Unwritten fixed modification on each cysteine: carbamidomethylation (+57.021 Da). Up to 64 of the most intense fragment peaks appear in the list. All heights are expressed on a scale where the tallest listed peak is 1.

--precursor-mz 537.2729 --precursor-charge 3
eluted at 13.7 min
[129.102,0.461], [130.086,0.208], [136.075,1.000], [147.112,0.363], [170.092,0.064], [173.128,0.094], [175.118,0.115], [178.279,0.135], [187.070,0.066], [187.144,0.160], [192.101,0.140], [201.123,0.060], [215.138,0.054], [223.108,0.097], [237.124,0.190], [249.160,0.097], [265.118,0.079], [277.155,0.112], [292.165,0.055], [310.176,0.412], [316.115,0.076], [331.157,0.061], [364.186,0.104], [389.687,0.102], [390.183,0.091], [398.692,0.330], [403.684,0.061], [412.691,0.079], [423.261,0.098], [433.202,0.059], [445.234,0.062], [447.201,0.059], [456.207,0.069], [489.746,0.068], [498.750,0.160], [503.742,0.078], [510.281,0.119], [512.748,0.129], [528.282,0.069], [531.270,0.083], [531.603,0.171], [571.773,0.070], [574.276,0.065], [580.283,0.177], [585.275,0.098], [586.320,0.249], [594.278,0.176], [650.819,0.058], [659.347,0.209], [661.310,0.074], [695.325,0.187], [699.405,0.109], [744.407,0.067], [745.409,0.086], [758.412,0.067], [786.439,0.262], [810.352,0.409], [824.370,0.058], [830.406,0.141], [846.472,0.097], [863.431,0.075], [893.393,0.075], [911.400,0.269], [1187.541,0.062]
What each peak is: {"129.102": "y1-H2O", "130.086": "y1-NH3", "136.075": "imm(Y)", "147.112": "y1", "173.128": "int SI-CO", "201.123": "int SI", "249.160": "int IY-CO", "277.155": "int IY", "292.165": "y2-H2O", "310.176": "y2", "331.157": "b5(2+)", "364.186": "int YSI", "403.684": "b6-H2O(2+)", "412.691": "b6(2+)", "423.261": "y3", "445.234": "b3", "447.201": "b7-H2O(2+)", "456.207": "b7(2+)", "503.742": "b8-H2O(2+)", "512.748": "b8(2+)", "531.270": "p-H2O(3+)", "531.603": "p-NH3(3+)", "574.276": "b4", "585.275": "b9-H2O(2+)", "586.320": "y4", "594.278": "b9(2+)", "650.819": "b10(2+)", "661.310": "b5", "699.405": "y5", "786.439": "y6", "824.370": "b6", "893.393": "b7-H2O", "911.400": "b7", "1187.541": "b9"}
Interpretation: CRKESYSIYIYK
Est. probability: 99%
Could also be: nothing close
Modifications: only the fixed ones | Chemical formula: C73H112N18O21S | Calculated mass: 1608.7970 Da | Precursor error: -0.1 ppm | Explained intensity: 59% | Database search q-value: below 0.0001 | Organism: Mus musculus | Observed mass: 1608.797 Da

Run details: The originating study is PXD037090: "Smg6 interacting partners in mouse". The sample comes from Mus musculus. Conditions of this sample: material: chromatoid body from testis; genotype: Smg6 germ-cell conditional knockout (Ngn3-Cre); extract: DDX4 immunoprecipitation (chromatoid body isolation). Protein digestion was performed with trypsin. The peptide ions were fragmented by HCD; the mass spectrometer was LTQ Orbitrap Elite.